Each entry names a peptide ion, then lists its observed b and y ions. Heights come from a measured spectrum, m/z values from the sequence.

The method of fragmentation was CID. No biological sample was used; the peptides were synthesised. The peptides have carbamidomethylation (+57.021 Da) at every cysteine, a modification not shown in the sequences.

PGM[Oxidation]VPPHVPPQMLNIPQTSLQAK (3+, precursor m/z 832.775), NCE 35
302.117 2 b3
324.190 1 y6(2+)
346.208 1 y3
366.679 1 b7(2+)
388.219 1 y7(2+)
401.185 4 b4
416.213 1 b8(2+)
436.745 9 y8(2+)
459.293 1 y4
464.739 1 b9(2+)
493.287 2 y9(2+)
498.238 2 b5
513.266 1 b10(2+)
546.325 2 y5
550.309 1 y10(2+)
577.295 2 b11(2+)
595.291 2 b6
642.815 6 b12(2+)
647.372 4 y6
672.371 2 y12(2+)
699.357 15 b13(2+)
732.350 6 b7
736.401 2 y13(2+)
756.379 35 b14(2+)
775.431 5 y7
784.927 6 y14(2+)
812.921 100 b15(2+)
872.484 100 y8
882.987 3 y16(2+)
925.476 2 b17(2+)
928.471 1 b9
951.517 2 y17(2+)
976.000 2 b18(2+)
985.568 9 y9
1019.516 3 b19(2+)
1025.524 1 b10
1048.570 17 y19(2+)
1076.058 1 b20(2+)
1099.611 12 y10
1153.582 2 b11
1171.622 2 y21(2+)
1175.606 6 b22(2+)
1200.132 2 y22(2+)
1212.695 3 y11
1284.623 1 b12
1343.735 1 y12
1397.707 1 b13
1471.794 1 y13
1511.750 1 b14
1568.846 1 y14
1624.834 3 b15
1665.899 1 y15
1950.993 1 b18

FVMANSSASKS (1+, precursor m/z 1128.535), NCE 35
321.177 3 y3
378.185 5 b3
449.222 9 b4
479.246 23 y5
563.265 7 b5
566.278 39 y6
650.297 20 b6
680.321 37 y7
737.329 12 b7
751.358 71 y8
808.366 47 b8
882.399 100 y9
895.398 47 b9
981.467 2 y10
1023.493 94 b10

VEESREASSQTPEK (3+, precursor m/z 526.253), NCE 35
147.113 1 y1
187.108 1 y3(2+)
229.118 14 b2
237.632 1 y4(2+)
276.155 1 y2
301.661 1 y5(2+)
345.177 1 y6(2+)
358.161 1 b3
365.672 2 b6(2+)
373.208 2 y3
388.693 1 y7(2+)
401.190 4 b7(2+)
424.211 1 y8(2+)
444.707 2 b8(2+)
445.193 2 b4
474.256 3 y4
488.223 1 b9(2+)
488.733 1 y9(2+)
552.252 1 b10(2+)
566.783 1 y10(2+)
601.294 2 b5
602.314 3 y5
602.776 3 b11(2+)
610.299 7 y11(2+)
651.302 1 b12(2+)
674.821 100 y12(2+)
689.346 4 y6
715.823 1 b13(2+)
730.337 7 b6
739.342 27 y13(2+)
776.378 7 y7
801.374 1 b7
847.416 1 y8
888.406 1 b8
975.438 1 b9
976.458 1 y9
1103.496 1 b10
1204.544 1 b11

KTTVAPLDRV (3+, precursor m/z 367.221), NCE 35
118.086 1 y1
166.102 1 b3(2+)
195.111 1 y3(2+)
215.637 1 b4(2+)
230.150 1 b2
251.155 10 b5(2+)
274.187 1 y2
299.682 4 b6(2+)
300.179 100 y5(2+)
331.198 1 b3
335.698 7 y6(2+)
356.224 4 b7(2+)
385.232 1 y7(2+)
389.214 7 y3
413.737 1 b8(2+)
430.266 12 b4
435.756 1 y8(2+)
486.280 1 y9(2+)
491.788 1 b9(2+)
501.303 37 b5
502.298 17 y4
598.356 1 b6
599.351 15 y5
670.388 1 y6
711.440 1 b7
769.457 1 y7

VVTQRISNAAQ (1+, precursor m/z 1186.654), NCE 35
428.250 1 b4
490.226 1 y5
584.352 23 b5
603.310 1 y6
697.436 7 b6
759.411 5 y7
784.468 4 b7
887.469 7 y8
898.510 24 b8
969.548 20 b9
988.517 8 y9
1040.585 100 b10
1087.585 2 y10

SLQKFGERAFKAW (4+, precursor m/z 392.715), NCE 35
201.123 7 b2
205.097 1 y1
229.142 1 b4(2+)
260.150 1 y6(3+)
276.134 1 y2
276.152 1 y4(2+)
302.676 1 b5(2+)
303.164 1 y7(3+)
311.671 1 y5(2+)
316.175 1 b8(3+)
322.171 1 y8(3+)
329.182 1 b3
331.187 1 b6(2+)
371.194 6 y9(3+)
404.229 1 y3
431.575 1 b11(3+)
454.243 1 y7(2+)
456.579 100 y11(3+)
473.759 1 b8(2+)
482.754 13 y8(2+)
494.273 22 y12(3+)
509.277 1 b9(2+)
551.298 1 y4
556.288 8 y9(2+)
582.812 1 b10(2+)
604.345 1 b5
620.335 1 y10(2+)
622.335 1 y5
646.859 1 b11(2+)
661.367 1 b6
682.378 1 b12(2+)
684.365 1 y11(2+)
778.436 1 y6
907.478 1 y7
964.500 1 y8

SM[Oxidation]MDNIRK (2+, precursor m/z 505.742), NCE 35
147.113 2 y1
235.075 33 b2
265.674 2 y4(2+)
303.214 18 y2
323.188 1 y5(2+)
366.115 9 b3
388.708 28 y6(2+)
416.298 10 y3
432.689 9 b7(2+)
462.225 25 y7(2+)
481.142 50 b4
530.341 82 y4
595.185 6 b5
645.368 56 y5
708.269 7 b6
776.408 100 y6
864.370 28 b7
923.444 1 y7

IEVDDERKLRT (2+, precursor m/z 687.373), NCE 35
243.134 7 b2
276.167 3 y2
337.227 14 y5(2+)
342.202 16 b3
389.251 4 y3
401.748 100 y6(2+)
457.229 1 b4
459.262 69 y7(2+)
493.251 1 b8(2+)
516.775 7 y8(2+)
517.346 15 y4
549.793 2 b9(2+)
566.309 91 y9(2+)
572.256 10 b5
627.844 57 b10(2+)
630.831 6 y10(2+)
673.447 10 y5
701.299 3 b6
802.489 13 y6
857.400 9 b7
917.516 2 y7
985.495 4 b8
1032.543 1 y8
1098.579 4 b9
1131.612 1 y9
1254.680 1 b10

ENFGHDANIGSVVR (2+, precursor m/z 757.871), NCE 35
244.093 1 b2
274.187 5 y2
373.256 10 y3
386.156 1 b7(2+)
391.161 1 b3
443.178 1 b8(2+)
448.183 2 b4
460.288 12 y4
465.754 1 y9(2+)
517.309 67 y5
528.231 2 b10(2+)
534.283 39 y10(2+)
562.794 25 y11(2+)
585.242 19 b5
621.281 1 b12(2+)
630.393 25 y6
636.328 65 y12(2+)
693.350 27 y13(2+)
700.269 21 b6
744.436 29 y7
771.306 7 b7
815.473 73 y8
885.349 9 b8
930.500 100 y9
998.433 23 b9
1055.454 4 b10
1067.559 27 y10
1124.581 34 y11
1142.486 3 b11
1241.555 3 b12
1271.649 5 y12
1340.623 11 b13

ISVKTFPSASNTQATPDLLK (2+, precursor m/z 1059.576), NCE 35
300.192 1 b3
373.281 5 y3
428.287 3 b4
488.308 1 y4
529.334 6 b5
585.361 16 y5
594.317 1 y11(2+)
617.327 1 b12(2+)
673.352 1 y13(2+)
676.403 20 b6
681.357 1 b13(2+)
686.408 9 y6
757.445 5 y7
767.399 2 b15(2+)
773.456 3 b7
795.412 2 y15(2+)
860.488 2 b8
873.439 3 b17(2+)
885.504 3 y8
909.983 17 y17(2+)
929.981 1 b18(2+)
931.525 9 b9
959.518 7 y18(2+)
986.523 13 b19(2+)
986.552 13 y9
1003.034 4 y19(2+)
1018.557 7 b10
1100.595 5 y10
1132.600 2 b11
1187.627 12 y11
1233.647 3 b12
1258.664 3 y12
1345.696 7 y13
1361.706 5 b13
1432.743 4 b14
1442.749 100 y14
1533.791 18 b15
1589.817 20 y15
1630.844 1 b16
1690.865 19 y16
1745.870 8 b17
1818.960 1 y17
1858.954 1 b18
1972.039 1 b19

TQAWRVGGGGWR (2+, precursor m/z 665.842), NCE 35
230.114 36 b2
295.146 1 y6(2+)
301.151 31 b3
361.198 7 y2
400.214 2 b7(2+)
418.220 4 y3
422.730 8 y8(2+)
457.236 2 b9(2+)
475.241 14 y4
487.230 9 b4
515.770 20 y9(2+)
532.263 21 y5
551.289 33 y10(2+)
578.786 5 b11(2+)
589.284 100 y6
615.318 27 y11(2+)
688.353 100 y7
742.399 37 b6
799.421 14 b7
844.454 5 y8
856.442 16 b8
913.464 13 b9
970.485 34 b10
1030.533 2 y9
1101.570 4 y10
1156.565 51 b11
1229.629 1 y11